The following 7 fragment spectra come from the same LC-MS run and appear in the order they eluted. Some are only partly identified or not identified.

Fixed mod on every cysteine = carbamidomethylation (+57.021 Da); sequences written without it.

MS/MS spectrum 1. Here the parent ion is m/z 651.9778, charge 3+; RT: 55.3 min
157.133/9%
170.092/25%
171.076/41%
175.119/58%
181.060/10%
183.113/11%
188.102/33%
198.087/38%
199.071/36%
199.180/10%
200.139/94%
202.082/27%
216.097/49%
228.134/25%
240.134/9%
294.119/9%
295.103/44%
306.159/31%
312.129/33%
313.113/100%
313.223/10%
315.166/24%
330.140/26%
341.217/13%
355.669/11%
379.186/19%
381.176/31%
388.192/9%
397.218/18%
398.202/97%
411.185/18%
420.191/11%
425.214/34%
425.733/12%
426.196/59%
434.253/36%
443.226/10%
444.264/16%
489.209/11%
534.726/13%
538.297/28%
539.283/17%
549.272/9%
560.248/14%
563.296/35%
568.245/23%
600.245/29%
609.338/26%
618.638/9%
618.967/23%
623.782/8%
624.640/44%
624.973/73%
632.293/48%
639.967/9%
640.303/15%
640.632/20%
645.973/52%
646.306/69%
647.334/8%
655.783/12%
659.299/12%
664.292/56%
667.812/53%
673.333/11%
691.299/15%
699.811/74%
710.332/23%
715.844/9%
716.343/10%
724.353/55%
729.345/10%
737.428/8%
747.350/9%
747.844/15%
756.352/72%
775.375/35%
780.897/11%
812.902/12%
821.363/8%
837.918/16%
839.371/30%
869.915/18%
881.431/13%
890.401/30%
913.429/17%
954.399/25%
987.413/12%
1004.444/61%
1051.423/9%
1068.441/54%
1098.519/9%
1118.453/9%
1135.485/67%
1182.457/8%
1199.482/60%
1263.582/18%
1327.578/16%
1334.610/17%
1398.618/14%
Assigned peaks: 175.119 is y1, 306.159 is y2, 434.253 is y3, 563.296 is y4, 710.332 is y5, 355.669 is y5(2+), 839.371 is y6, 420.191 is y6(2+), 954.399 is y7, 1068.441 is y8, 534.726 is y8(2+), 1199.482 is y9, 600.245 is y9(2+), 1327.578 is y10, 664.292 is y10(2+), 1398.618 is y11, 699.811 is y11(2+), 756.352 is y12(2+), 812.902 is y13(2+), 869.915 is y14(2+), 913.429 is y15(2+), 216.097 is b2, 330.140 is b3, 443.226 is b4, 890.401 is b15(2+), 775.375 is y6-CH4SO, 821.363 is y6-H2O, 388.192 is y6-CH4SO(2+), 411.185 is y6-H2O(2+), 1004.444 is y8-CH4SO, 1051.423 is y8-NH3, 1135.485 is y9-CH4SO, 1182.457 is y9-NH3, 568.245 is y9-CH4SO(2+), 1263.582 is y10-CH4SO, 632.293 is y10-CH4SO(2+), 655.783 is y10-NH3(2+), 1334.610 is y11-CH4SO, 667.812 is y11-CH4SO(2+), 691.299 is y11-NH3(2+), 724.353 is y12-CH4SO(2+), 747.350 is y12-H2O(2+), 747.844 is y12-NH3(2+), 780.897 is y13-CH4SO(2+), 837.918 is y14-CH4SO(2+), 881.431 is y15-CH4SO(2+), 198.087 is b2-H2O, 199.071 is b2-NH3, 312.129 is b3-H2O, 313.113 is b3-NH3, 425.214 is b4-H2O, 426.196 is b4-NH3, 538.297 is b5-H2O, 539.283 is b5-NH3, 609.338 is b6-H2O, 737.428 is b7-H2O, 1098.519 is b10-NH3, 549.272 is b10-H2O(2+), 188.102 is a2, 645.973 is precursor-H2O(3+), 646.306 is precursor-NH3(3+), 200.139 is AK internal, 202.082 is SN internal, 228.134 is NI internal, 313.223 is LAK internal, 315.166 is SNI internal, 341.217 is NIL internal, 444.264 is LAKM internal, 489.209 is KMND internal
Interpretation: QSNILAKMNDEM(ox)EKMR (prob. 99%)

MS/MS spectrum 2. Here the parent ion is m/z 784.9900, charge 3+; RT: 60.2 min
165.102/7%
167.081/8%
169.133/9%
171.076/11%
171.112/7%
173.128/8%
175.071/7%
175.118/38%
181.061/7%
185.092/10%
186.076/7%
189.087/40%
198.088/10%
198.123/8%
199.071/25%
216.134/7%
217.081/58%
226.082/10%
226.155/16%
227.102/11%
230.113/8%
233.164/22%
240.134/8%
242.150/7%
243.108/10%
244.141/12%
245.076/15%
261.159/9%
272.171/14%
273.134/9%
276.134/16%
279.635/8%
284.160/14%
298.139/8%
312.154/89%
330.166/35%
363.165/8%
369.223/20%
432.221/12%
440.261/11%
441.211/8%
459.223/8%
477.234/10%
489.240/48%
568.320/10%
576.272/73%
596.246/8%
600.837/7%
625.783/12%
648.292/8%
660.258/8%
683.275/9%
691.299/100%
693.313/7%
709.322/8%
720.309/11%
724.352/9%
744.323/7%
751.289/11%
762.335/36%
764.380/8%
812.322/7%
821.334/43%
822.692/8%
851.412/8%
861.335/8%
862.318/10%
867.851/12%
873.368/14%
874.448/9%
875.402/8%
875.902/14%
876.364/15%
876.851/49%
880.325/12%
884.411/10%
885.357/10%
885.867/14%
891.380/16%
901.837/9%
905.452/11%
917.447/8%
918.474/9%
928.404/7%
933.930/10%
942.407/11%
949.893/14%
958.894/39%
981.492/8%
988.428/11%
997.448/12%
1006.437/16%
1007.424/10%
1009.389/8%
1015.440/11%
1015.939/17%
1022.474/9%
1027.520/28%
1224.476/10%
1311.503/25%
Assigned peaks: none
Interpretation: unidentified

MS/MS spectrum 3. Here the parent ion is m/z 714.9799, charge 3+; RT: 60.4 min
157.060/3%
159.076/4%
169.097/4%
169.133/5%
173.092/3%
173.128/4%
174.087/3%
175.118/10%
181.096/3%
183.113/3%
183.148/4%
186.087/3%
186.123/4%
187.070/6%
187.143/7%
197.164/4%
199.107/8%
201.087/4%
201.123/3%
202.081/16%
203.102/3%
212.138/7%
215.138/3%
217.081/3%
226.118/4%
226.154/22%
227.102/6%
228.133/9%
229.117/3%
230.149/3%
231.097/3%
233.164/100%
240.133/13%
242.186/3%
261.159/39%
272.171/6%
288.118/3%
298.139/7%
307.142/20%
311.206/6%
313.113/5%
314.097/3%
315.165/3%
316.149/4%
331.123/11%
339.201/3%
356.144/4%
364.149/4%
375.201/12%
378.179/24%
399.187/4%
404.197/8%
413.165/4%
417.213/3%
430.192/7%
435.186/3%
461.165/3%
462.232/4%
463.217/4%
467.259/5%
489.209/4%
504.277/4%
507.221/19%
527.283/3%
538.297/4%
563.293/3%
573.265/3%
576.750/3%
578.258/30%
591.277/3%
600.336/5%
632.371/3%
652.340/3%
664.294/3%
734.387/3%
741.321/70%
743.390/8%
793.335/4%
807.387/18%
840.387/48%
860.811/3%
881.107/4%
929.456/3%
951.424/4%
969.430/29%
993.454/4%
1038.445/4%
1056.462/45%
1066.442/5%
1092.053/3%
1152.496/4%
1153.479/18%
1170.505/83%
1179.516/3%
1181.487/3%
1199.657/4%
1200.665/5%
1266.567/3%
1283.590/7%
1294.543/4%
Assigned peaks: none
Interpretation: unassigned

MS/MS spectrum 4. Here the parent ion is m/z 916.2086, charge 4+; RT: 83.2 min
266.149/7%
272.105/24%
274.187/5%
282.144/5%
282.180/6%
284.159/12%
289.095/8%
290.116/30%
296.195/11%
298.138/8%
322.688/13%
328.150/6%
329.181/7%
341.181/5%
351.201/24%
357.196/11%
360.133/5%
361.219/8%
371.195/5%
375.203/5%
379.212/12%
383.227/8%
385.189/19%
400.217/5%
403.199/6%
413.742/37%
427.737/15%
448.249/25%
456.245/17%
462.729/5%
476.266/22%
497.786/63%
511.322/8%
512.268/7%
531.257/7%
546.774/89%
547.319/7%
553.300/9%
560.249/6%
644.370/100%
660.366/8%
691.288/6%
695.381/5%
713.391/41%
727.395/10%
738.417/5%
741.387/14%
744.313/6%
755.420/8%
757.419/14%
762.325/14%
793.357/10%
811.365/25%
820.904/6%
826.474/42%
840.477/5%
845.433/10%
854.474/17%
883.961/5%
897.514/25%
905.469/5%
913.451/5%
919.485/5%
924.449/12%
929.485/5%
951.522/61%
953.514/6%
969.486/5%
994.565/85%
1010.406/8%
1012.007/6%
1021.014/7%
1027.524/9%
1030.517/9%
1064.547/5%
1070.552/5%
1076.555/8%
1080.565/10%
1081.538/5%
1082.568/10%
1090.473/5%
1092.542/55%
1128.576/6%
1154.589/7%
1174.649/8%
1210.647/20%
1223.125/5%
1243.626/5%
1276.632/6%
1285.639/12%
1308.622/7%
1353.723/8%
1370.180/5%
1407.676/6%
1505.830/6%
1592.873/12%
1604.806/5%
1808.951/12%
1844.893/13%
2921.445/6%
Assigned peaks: 274.187 is y2, 361.219 is y3, 448.249 is y4, 547.319 is y5, 644.370 is y6, 322.688 is y6(2+), 811.365 is y7, 924.449 is y8, 462.729 is y8(2+), 1092.542 is y10, 546.774 is y10(2+), 1308.622 is y12, 1407.676 is y13, 1223.125 is y23(2+), 290.116 is b3, 403.199 is b4, 531.257 is b5, 691.288 is b6, 762.325 is b7, 1285.639 is b24(2+), 913.451 is b26(3+), 713.391 is y7-H3PO4, 793.357 is y7-H2O, 357.196 is y7-H3PO4(2+), 826.474 is y8-H3PO4, 413.742 is y8-H3PO4(2+), 897.514 is y9-H3PO4, 994.565 is y10-H3PO4, 497.786 is y10-H3PO4(2+), 1210.647 is y12-H3PO4, 1505.830 is y15-H3PO4, 272.105 is b3-H2O, 385.189 is b4-H2O, 744.313 is b7-H2O, 1276.632 is b24-H2O(2+), 375.203 is a4, 266.149 is SPV-H2O internal, 282.180 is PAI internal, 284.159 is SPV internal, 289.095 is QC internal, 296.195 is PVV internal, 298.138 is EPA internal, 328.150 is PTE internal, 329.181 is SLQ internal, 360.133 is QCA internal, 383.227 is SPVV internal, 456.245 is PTEK internal, 512.268 is PVVSE internal
Interpretation: AMSLQCAPTEKPLSDTIKSPVVSEPAIS(ph)PVSSVR (prob. 99%)

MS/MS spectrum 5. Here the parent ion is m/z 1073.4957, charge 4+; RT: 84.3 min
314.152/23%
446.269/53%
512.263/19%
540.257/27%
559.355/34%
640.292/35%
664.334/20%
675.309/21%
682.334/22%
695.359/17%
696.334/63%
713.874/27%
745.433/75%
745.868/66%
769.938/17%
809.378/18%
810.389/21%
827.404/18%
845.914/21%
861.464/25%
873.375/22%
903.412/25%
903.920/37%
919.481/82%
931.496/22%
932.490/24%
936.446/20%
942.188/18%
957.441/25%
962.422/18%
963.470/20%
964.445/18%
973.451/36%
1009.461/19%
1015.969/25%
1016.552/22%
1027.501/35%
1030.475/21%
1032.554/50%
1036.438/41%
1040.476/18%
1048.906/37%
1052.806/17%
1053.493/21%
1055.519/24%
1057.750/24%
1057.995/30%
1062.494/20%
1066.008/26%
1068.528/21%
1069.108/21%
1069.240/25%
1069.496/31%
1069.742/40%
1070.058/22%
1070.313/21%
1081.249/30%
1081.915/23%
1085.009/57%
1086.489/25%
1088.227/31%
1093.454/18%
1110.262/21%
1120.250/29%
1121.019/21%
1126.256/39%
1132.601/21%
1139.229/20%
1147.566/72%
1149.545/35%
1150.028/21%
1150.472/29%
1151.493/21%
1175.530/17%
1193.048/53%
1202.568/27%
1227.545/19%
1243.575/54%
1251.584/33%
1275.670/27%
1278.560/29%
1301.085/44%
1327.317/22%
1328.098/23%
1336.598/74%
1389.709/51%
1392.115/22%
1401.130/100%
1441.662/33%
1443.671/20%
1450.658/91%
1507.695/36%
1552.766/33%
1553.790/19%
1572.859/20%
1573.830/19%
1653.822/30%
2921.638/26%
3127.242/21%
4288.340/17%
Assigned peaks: 446.269 is y4, 559.355 is y5, 745.433 is y6, 931.496 is y8, 1032.554 is y9, 1147.566 is y10, 1275.670 is y11, 1389.709 is y12, 695.359 is y12(2+), 1552.766 is y13, 1653.822 is y14, 827.404 is y14(2+), 963.470 is y17(2+), 1027.501 is y18(2+), 1085.009 is y19(2+), 1149.545 is y20(2+), 1193.048 is y21(2+), 1243.575 is y22(2+), 1301.085 is y23(2+), 1336.598 is y24(2+), 1401.130 is y25(2+), 1450.658 is y26(2+), 540.257 is b5, 873.375 is b7, 1036.438 is b8, 1093.454 is b9, 1150.472 is b10, 1278.560 is b11, 696.334 is b12(2+), 745.868 is b13(2+), 810.389 is b14(2+), 845.914 is b15(2+), 903.412 is b16(2+), 1328.098 is y24-NH3(2+), 1392.115 is y25-H2O(2+), 1441.662 is y26-H2O(2+), 314.152 is b3-H2O, 809.378 is b7-CH4SO, 512.263 is a5, 1069.240 is precursor-NH3(4+), 903.920 is b16(2+) iso1, 1069.496 is precursor-NH3(4+) iso1, 1069.742 is precursor-NH3(4+) iso2
Interpretation: MTVAHM(ox)WYGGKIVEADTSEDQSNATYNKDTADWIALSR (prob. 98%)

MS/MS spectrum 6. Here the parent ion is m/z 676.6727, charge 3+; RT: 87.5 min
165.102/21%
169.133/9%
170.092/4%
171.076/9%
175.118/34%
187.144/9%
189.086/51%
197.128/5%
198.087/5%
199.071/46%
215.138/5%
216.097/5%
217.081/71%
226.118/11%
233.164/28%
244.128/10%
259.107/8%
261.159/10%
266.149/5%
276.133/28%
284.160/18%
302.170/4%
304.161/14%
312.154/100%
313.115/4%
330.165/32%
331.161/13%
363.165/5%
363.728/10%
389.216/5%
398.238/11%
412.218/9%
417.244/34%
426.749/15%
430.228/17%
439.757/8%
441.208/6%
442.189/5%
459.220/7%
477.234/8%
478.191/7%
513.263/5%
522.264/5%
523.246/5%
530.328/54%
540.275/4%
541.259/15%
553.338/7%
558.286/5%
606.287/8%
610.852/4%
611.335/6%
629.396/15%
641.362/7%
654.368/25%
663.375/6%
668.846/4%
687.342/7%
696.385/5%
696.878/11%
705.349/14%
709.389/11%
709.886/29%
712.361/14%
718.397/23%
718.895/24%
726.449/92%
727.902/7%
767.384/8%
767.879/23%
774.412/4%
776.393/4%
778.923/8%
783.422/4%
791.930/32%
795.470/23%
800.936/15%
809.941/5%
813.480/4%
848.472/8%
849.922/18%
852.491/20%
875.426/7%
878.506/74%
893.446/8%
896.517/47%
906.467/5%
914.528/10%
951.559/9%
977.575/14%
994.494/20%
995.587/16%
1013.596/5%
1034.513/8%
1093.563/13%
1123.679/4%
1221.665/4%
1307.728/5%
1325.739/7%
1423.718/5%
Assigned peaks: 175.118 is y1, 304.161 is y2, 417.244 is y3, 530.328 is y4, 629.396 is y5, 726.449 is y6, 363.728 is y6(2+), 893.446 is y7, 994.494 is y8, 1093.563 is y9, 1221.665 is y10, 611.335 is y10(2+), 668.846 is y11(2+), 1423.718 is y12, 712.361 is y12(2+), 776.393 is y13(2+), 849.922 is y14(2+), 906.467 is y15(2+), 217.081 is b2, 330.165 is b3, 477.234 is b4, 1034.513 is b9, 795.470 is y7-H3PO4, 398.238 is y7-H3PO4(2+), 896.517 is y8-H3PO4, 995.587 is y9-H3PO4, 1123.679 is y10-H3PO4, 1325.739 is y12-H3PO4, 663.375 is y12-H3PO4(2+), 767.384 is y13-H2O(2+), 767.879 is y13-NH3(2+), 800.936 is y14-H3PO4(2+), 199.071 is b2-H2O, 312.154 is b3-H2O, 459.220 is b4-H2O, 189.086 is a2, 302.170 is a3, 169.133 is PV-CO internal, 187.144 is TL-CO internal, 197.128 is PV internal, 198.087 is QS-H2O internal, 215.138 is TL internal, 216.097 is QS internal, 233.164 is LF-CO internal, 244.128 is DK internal, 261.159 is LF internal, 276.133 is FQ internal, 331.161 is SDK internal, 363.165 is FQS internal, 389.216 is LFQ internal, 430.228 is SDKV internal, 478.191 is FQSD internal
Interpretation: DTLFQSDKVTS(ph)PVLLER (prob. 99%)

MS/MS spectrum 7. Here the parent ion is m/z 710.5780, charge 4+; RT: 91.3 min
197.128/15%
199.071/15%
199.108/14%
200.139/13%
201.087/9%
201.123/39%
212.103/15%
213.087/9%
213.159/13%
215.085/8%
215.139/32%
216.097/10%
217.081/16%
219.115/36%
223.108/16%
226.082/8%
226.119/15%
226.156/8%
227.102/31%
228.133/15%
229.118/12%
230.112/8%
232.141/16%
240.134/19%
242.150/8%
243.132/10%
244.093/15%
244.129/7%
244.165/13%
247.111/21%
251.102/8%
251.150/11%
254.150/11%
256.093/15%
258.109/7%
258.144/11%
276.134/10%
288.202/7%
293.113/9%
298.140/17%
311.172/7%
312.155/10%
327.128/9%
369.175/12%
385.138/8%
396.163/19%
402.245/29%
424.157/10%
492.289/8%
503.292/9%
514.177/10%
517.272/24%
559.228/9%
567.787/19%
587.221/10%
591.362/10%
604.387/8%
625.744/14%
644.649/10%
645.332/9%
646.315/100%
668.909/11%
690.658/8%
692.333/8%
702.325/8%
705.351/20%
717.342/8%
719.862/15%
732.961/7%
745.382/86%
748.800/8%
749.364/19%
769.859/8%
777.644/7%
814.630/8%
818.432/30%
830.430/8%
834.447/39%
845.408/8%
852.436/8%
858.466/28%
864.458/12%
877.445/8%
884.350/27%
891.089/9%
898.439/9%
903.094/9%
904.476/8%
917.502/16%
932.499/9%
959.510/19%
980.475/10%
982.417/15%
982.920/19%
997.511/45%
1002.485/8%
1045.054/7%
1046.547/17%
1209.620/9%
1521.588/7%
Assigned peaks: 402.245 is y3, 517.272 is y4, 646.315 is y5, 745.382 is y6, 858.466 is y7, 959.510 is y8, 247.111 is b2, 625.744 is b10(2+), 884.350 is b15(2+), 982.417 is b17-H2O(2+), 219.115 is a2, 240.134 is VSA-H2O internal, 258.144 is VSA internal, 982.920 is b17-H2O(2+) iso1
Interpretation: M(ox)VSACCKMHEIMSEGITLVEDINR (prob. 80%) or MVSACCKM(ox)HEIMSEGITLVEDINR (prob. 5%)

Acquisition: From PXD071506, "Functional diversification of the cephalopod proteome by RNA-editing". The study's record names Homo sapiens and Doryteuthis pealeii. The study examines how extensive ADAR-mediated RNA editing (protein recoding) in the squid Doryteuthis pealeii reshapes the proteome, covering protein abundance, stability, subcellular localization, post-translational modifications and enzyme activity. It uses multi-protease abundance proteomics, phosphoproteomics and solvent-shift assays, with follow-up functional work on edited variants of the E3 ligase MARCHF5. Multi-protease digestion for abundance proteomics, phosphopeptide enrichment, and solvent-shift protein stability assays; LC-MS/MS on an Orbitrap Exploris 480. The sample was digested using trypsin. Tandem mass spectra were obtained on Orbitrap Exploris 480 by means of HCD fragmentation.